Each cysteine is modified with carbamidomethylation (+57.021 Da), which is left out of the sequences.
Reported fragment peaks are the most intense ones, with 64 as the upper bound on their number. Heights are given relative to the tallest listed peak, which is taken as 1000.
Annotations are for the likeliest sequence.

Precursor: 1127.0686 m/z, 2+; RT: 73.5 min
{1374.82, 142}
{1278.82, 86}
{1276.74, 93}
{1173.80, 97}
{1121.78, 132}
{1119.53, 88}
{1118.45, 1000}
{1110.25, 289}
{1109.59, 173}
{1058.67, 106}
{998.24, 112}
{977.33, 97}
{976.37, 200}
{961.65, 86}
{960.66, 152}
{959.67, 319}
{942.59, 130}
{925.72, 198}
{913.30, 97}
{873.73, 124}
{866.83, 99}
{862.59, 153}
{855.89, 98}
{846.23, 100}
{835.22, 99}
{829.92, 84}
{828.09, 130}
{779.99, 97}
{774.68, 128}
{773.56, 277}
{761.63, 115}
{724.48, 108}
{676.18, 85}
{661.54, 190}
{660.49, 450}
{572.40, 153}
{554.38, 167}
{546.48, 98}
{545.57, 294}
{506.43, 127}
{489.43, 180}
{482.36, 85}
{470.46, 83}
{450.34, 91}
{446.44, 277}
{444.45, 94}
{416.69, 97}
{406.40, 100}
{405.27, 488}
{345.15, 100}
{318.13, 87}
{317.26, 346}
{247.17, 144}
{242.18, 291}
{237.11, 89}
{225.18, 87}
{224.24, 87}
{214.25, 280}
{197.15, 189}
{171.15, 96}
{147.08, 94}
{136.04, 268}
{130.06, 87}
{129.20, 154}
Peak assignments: 147.08 y1, 317.26 y3, 446.44 y4, 545.57 y5, 660.49 y6, 773.56 y7, 959.67 y9, 1058.67 y10, 1173.80 y11, 1374.82 y13, 242.18 b2, 405.27 b3, 506.43 b4, 129.20 y1-H2O, 942.59 y9-NH3, 224.24 b2-H2O, 225.18 b2-NH3, 489.43 b4-NH3, 761.63 b7-NH3, 862.59 b8-NH3, 1276.74 b12-H2O, 214.25 a2, 1118.45 precursor-H2O²⁺, 136.04 immonium Y, 406.40 b3+i, 546.48 y5+i, 661.54 y6+i, 774.68 y7+i, 960.66 y9+i
Matches: {"QLYTTNGTSNDVSVIDVEGLK": "99%"}
PTMs: none; Calculated monoisotopic mass: 2252.1172 Da; Precursor error: +2.4 ppm; Intensity explained: 61%; Bond coverage: 13 of 20; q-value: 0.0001; Neutral mass: 2252.123 Da

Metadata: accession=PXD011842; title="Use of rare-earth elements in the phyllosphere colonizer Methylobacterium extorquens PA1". The sample originates from Methylorubrum extorquens PA1. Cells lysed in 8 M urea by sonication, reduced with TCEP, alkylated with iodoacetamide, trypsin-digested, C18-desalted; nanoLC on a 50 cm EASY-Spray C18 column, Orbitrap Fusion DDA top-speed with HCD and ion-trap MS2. Experimental condition: strain: PA1; material: bacterial cells. Enzymatic digestion was performed using trypsin. The spectra come from Orbitrap Fusion, and fragmentation was by HCD. Fragments were measured at unit resolution, so match them within 0.5 m/z.